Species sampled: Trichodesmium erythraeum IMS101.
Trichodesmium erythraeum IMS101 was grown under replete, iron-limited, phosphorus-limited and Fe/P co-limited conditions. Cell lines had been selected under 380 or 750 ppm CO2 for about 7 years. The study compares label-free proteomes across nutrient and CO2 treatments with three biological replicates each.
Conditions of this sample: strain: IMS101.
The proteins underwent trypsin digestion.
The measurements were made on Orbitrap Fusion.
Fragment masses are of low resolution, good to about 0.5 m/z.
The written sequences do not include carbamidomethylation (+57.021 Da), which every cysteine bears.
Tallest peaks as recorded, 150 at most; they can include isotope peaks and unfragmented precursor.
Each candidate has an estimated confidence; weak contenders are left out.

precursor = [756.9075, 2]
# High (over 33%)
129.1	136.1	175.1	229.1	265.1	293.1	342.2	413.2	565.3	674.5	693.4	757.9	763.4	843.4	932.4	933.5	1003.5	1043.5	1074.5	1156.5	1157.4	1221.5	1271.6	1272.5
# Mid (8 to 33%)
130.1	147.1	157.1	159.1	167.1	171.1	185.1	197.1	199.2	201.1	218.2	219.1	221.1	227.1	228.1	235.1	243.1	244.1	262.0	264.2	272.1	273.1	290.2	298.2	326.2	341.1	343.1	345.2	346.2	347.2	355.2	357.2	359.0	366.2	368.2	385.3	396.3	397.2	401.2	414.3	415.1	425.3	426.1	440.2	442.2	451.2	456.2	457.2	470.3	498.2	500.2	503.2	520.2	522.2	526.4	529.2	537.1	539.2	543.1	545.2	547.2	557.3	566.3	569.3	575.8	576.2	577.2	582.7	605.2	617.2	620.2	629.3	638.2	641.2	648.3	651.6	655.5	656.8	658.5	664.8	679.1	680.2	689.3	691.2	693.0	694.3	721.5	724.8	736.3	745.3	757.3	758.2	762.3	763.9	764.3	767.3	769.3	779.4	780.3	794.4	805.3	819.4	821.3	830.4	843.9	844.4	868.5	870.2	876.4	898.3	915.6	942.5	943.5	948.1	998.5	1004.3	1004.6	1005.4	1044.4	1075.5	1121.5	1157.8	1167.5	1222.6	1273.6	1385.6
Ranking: {"KIDLTVYDNYIR": "99%"}
PTMs: none
Calculated mass: 1511.7984 Da
Backbone bonds with an ion: 10 of 11
Precursor neutral mass: 1511.800 Da
What each peak is:
- 136.1: Y immonium
- 175.1: y(1)
- 357.2: b(3)
- 442.2: a(4)
- 451.2: y(3)
- 470.3: b(4)
- 547.2: y(4)-H2O
- 565.3: y(4)
- 566.3: y(4) iso1
- 680.2: y(5)
- 693.0: y(11)++
- 843.4: y(6)
- 942.5: y(7)
- 1043.5: y(8)
- 1044.4: y(8) iso1
- 1156.5: y(9)
- 1157.4: y(9) iso1
- 1271.6: y(10)